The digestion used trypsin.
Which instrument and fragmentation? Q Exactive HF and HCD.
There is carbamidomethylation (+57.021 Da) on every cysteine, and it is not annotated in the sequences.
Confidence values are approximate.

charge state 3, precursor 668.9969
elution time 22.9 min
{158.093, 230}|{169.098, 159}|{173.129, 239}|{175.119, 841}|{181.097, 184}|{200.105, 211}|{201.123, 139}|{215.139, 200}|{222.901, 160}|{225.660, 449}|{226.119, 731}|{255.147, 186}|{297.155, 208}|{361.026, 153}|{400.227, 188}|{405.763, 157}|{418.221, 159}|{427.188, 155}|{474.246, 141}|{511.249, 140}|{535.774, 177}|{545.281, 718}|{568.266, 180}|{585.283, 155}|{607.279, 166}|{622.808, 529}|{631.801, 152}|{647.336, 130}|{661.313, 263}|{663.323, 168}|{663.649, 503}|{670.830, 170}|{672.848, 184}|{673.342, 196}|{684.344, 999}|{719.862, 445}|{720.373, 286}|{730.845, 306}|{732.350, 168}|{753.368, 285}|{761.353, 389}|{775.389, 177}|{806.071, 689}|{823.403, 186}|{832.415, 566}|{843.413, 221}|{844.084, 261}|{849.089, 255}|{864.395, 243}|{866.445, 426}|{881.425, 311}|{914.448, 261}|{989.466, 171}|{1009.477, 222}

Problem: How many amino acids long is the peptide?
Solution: Its length is 19 residues.

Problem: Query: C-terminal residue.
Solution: That is arginine (R).

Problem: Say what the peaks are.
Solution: y1 +R at 175.119, y5 at 474.246, y6 +A at 545.281, y8 +TD at 761.353, y10 +LD at 989.466, b3 +RFN at 418.221, b6 +GGE at 661.313, b7 +A at 732.350, b11 2+ at 622.808, b12 2+ +T at 673.342, b13 2+ +D at 730.845, b16 2+ +AGG at 823.403, y1-NH3 at 158.093, p-NH3 3+ at 663.323

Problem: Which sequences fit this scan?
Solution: RFNGGEAQRLDTDAGGQGR
Certainty: fairly high, 90%

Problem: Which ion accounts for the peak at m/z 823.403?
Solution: Peak at m/z 823.403, assigned b16 2+: the first 16 residues (RFNGGEAQRLDTDAGG), charge 2+.

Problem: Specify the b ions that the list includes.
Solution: b3, b6, b7, b11, b12, b13 and b16.

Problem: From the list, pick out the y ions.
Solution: y1, y5, y6, y8 and y10.